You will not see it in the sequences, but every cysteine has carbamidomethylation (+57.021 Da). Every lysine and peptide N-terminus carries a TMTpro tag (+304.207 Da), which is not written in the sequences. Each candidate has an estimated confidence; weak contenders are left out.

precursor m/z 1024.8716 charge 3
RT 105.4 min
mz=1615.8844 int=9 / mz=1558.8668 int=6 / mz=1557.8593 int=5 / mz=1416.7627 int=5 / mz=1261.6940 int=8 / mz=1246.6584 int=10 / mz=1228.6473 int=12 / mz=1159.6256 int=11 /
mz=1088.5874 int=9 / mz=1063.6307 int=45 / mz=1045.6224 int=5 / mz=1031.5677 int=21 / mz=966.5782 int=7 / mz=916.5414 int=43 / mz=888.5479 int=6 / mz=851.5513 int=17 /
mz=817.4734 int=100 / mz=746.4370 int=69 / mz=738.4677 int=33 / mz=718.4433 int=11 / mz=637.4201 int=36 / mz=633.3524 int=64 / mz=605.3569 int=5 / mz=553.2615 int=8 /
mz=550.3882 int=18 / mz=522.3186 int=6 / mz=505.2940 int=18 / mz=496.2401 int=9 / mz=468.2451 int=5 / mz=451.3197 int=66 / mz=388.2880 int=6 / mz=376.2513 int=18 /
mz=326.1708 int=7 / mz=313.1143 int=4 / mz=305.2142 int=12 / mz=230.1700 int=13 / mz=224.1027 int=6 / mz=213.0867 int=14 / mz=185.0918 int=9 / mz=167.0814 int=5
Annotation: 451.3197 y1+ +K, 550.3882 y2+ +V, 637.4201 y3+ +S, 738.4677 y4+ +T, 851.5513 y5+ +L, 966.5782 y6+ +D, 1063.6307 y7+ +P, 376.2513 b1+ +A, 505.2940 b2+ +E, 633.3524 b3+ +Q, 746.4370 b4+ +L, 817.4734 b5+ +A, 916.5414 b6+ +V, 1031.5677 b7+ +N(+0.98), 1088.5874 b8+ +G, 1159.6256 b9+ +A, 1246.6584 b10+ +S, 1416.7627 b12+ +LG, 1045.6224 y7-H2O+, 1261.6940 y9-H3PO4+, 1558.8668 y12-H3PO4+, 1615.8844 y13-H3PO4+, 1228.6473 b10-H2O+, 605.3569 a3+, 718.4433 a4+, 888.5479 a6+, 167.0814 int(PS-H2O), 185.0918 int(PS), 213.0867 int(PD), 326.1708 int(PDL), 305.2142 intact tag
Candidate: AEQLAVN(+0.98)GASLGPSIS(+79.97)EPDLTSVK - probable
Formula: C118[13C]14H221N28[15N]4O48P; Error: +0.2 ppm; Matched intensity: 92%; Backbone bonds with an ion: 18 of 23; Taxon: Mus musculus

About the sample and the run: Sample source (organism): Mus musculus. Experimental condition: material: chondrocytes; extract: phosphopeptide enriched (Fe-NTA); fraction: 05. Proteolytic enzyme: trypsin. The instrument in this experiment was Orbitrap Fusion Lumos.